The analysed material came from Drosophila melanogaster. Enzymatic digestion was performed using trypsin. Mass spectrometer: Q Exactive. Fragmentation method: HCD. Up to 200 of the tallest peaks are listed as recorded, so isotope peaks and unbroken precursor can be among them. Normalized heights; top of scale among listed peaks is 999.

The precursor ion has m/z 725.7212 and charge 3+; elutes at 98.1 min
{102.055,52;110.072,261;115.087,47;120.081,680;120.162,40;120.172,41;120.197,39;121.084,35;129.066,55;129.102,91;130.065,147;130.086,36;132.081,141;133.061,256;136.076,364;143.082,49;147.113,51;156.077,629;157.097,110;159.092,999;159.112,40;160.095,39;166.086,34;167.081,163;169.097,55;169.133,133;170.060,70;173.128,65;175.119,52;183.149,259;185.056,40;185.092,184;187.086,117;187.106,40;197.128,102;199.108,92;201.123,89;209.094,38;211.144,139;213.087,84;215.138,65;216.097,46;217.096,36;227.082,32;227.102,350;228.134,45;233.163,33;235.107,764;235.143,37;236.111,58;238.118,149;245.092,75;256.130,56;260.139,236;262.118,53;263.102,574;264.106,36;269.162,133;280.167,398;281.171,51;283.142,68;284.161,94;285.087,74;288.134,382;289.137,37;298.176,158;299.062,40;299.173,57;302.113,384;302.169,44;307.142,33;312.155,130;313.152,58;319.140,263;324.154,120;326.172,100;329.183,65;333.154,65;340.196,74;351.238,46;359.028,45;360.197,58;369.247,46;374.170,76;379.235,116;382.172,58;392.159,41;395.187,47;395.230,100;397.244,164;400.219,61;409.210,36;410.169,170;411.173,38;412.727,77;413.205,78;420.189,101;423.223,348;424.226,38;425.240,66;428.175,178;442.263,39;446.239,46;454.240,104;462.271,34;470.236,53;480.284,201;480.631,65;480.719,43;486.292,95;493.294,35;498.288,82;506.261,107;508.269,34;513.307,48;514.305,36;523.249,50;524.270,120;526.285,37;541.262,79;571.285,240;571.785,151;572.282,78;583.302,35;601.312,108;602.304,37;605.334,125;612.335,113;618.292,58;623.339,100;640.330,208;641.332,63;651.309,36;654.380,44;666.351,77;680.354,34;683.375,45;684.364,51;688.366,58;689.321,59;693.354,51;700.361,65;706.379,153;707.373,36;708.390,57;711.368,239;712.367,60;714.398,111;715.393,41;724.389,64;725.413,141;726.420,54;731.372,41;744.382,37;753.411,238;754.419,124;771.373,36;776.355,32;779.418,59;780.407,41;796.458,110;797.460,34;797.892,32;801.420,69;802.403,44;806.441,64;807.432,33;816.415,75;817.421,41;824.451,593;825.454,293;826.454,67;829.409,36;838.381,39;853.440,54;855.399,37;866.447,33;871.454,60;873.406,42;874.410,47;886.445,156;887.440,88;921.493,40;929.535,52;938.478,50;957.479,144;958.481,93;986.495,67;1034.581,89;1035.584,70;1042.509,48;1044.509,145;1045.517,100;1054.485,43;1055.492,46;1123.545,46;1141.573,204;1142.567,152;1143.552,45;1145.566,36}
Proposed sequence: LPDVTGGLAPLPSAGDLFNALH
Posterior probability: 99%
Alternative assignments: none
Chemical formula: C99H155N25O30; Calculated mass: 2174.1372 Da; Error: +2.1 ppm; Backbone bonds with an ion: 20 of 21; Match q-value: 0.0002; Source protein: Uncharacterized protein, isoform A (Dmel\CG9018, Q9W039); Location: 354-375; Order not fixed by the main ion series: L1-P2
Fragment annotation:
mz,ion
110.072,imm H
120.081,imm F
156.077,y1
183.149,a2
211.144,b2
216.097,int. TGG
228.134,int. GGL
238.118,int. PSA-H2O
256.130,int. PSA
269.162,y2
298.176,a3
299.173,int. NAL
312.155,int. PDV
313.152,int. PSAG
326.172,b3
329.183,int. TGGL
333.154,int. FNA
340.196,y3
379.235,int. APLP
395.230,int. PLPS
397.244,a4
413.205,int. PDVT
425.240,b4
428.175,int. PSAGD
446.239,int. LFNA
454.240,y4
470.236,y9-H2O²⁺
498.288,a5
508.269,b5-H2O
526.285,b5
541.262,int. PSAGDL
571.285,y11²⁺
571.785,y11²⁺ M+1
572.282,y11²⁺ M+2
583.302,b6
601.312,y5
612.335,a7
640.330,b7
641.332,b7 M+1
714.398,y6
753.411,b8
754.419,b8 M+1
796.458,a9
797.460,a9 M+1
806.441,b9-H2O
816.415,y17-H2O²⁺
824.451,b9
825.454,b9 M+1
826.454,b9 M+2
829.409,y7
886.445,y8
921.493,b10
957.479,y9
958.481,y9 M+1
1034.581,b11
1035.584,b11 M+1
1044.509,y10
1045.517,y10 M+1
1123.545,y11-H2O
1141.573,y11
1142.567,y11 M+1